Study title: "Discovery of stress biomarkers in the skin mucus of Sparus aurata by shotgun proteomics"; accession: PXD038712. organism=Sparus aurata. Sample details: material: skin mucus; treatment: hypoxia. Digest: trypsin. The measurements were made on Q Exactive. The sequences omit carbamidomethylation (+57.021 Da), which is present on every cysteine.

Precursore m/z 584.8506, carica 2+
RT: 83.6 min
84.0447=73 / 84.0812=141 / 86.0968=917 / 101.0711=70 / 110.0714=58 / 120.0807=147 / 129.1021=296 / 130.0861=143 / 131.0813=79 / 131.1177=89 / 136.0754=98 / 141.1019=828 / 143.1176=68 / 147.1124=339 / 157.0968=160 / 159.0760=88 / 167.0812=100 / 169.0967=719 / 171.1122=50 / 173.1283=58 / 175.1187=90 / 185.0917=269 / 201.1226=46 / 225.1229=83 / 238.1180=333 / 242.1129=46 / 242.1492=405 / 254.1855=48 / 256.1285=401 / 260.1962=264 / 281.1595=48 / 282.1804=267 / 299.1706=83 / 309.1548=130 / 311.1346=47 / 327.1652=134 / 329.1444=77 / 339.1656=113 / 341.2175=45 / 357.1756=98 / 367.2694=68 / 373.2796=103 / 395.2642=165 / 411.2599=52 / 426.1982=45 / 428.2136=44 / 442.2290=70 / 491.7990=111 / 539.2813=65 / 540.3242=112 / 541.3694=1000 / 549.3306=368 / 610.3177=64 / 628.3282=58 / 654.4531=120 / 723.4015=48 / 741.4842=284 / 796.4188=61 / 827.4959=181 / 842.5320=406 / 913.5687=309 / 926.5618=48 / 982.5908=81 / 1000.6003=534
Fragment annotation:
147.11 y1
260.20 y2
373.28 y3
541.37 y5
654.45 y6
741.48 y7
842.53 y8
913.57 y9
1000.60 y10
549.33 y11^2+
169.10 b2
256.13 b3
327.17 b4
428.21 b5
628.33 b7
796.42 b9
129.10 y1-18
130.09 y1-17
982.59 y10-18
491.80 y10-18^2+
540.32 y11-18^2+
238.12 b3-18
309.15 b4-18
610.32 b7-18
141.10 a2
299.17 a4
131.08 int. SA-28
157.10 int. PS-28
159.08 int. SA
167.08 int. PS-18
173.13 int. SI-28
185.09 int. PS
201.12 int. SI
282.18 int. IPA
357.18 int. PSAT
395.26 int. IPAI
84.08 immonium K-17
86.10 immonium L/I
Proposed sequence: APSATSIPAILK - 99%
PTMs: none
Theoretical neutral mass: 1167.6863 Da
Matched intensity: 81%
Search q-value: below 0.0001
From protein: Pre-mRNA-processing factor 19 (PRPF19, A0A671WYI7)
Protein's organism: Sparus aurata
Order not fixed by the main ion series: P8-A9